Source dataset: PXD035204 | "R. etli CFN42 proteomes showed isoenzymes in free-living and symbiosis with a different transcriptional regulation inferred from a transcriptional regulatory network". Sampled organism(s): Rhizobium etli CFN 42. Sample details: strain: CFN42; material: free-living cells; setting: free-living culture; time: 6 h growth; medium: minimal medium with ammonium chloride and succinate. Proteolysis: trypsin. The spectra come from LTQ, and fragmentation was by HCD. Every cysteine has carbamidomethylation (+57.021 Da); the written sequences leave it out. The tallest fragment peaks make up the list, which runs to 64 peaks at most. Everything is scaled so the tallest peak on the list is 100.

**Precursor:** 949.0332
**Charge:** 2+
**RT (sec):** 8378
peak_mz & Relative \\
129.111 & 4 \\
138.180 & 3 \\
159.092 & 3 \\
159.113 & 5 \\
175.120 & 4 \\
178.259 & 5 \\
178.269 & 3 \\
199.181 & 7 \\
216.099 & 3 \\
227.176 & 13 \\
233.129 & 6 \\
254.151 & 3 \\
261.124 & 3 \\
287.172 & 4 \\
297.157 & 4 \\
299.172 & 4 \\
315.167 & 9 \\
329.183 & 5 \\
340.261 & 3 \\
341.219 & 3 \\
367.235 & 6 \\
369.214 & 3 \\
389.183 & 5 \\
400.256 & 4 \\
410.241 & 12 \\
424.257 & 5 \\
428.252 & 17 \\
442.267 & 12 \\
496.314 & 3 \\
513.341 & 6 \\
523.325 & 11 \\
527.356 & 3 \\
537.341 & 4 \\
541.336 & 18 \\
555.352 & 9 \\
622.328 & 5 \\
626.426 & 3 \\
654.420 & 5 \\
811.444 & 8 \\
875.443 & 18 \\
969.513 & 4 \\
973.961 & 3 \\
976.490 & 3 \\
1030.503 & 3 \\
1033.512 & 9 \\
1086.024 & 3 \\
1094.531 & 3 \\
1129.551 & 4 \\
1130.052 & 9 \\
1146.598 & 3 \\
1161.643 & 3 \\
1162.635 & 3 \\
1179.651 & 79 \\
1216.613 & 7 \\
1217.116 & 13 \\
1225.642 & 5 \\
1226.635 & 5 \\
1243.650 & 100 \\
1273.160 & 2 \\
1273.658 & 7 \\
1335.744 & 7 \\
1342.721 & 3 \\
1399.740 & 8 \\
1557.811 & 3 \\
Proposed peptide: IIISAGVPLGTPGATNM(ox)LR - 50%; alternatively IIISAGVPLGTPGATNM(ox)IR - 50%
Ion assignments, assuming the first:
- 1243.65: y(12)
- 1179.65: y(12)-CH4SO
- 875.44: y(8)
- 227.18: b(2)
- 1033.51: y(10)
- 555.35: b(6)
- 315.17: internal-SAGV
- 1399.74: y(14)
- 811.44: y(8)-CH4SO
- 199.18: a(2)
- 1335.74: y(14)-CH4SO
- 367.24: internal-GVPL
- 329.18: internal-ISAG
- 622.33: y(12)^2
- 654.42: b(7)
- 1226.64: y(12)-H2O 13C
- 1225.64: y(12)-H2O
- 969.51: y(10)-CH4SO
- 175.12: y(1)
- 537.34: b(6)-H2O
- 254.15: internal-GVP
- 626.43: a(7)
- 340.26: b(3)
- 527.36: a(6)
- 976.49: y(9)
- 216.10: internal-SAG
- 369.21: internal-PLGT
- 1342.72: y(13)
- 1146.60: y(11)
- 1557.81: y(16)